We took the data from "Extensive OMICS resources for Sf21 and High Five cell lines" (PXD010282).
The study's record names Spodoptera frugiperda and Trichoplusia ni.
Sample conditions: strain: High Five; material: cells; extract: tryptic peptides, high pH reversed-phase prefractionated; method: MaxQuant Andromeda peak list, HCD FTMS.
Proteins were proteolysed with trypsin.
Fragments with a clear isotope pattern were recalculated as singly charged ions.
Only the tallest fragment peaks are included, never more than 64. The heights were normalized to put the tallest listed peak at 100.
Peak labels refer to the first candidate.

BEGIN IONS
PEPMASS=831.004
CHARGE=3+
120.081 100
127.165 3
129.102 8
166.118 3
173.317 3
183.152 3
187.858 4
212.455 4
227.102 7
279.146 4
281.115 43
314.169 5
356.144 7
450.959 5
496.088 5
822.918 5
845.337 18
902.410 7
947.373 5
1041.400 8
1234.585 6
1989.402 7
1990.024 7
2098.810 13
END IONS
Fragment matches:
y2 +FD 281.115
b7 902.410
b14 2+ 845.337
b16 2+ +M(ox)G 947.373
internal EP 227.102
internal EEP 356.144
immonium F 120.081
ID: EEKKEEEPEESDDDM(ox)GFGLFD 60%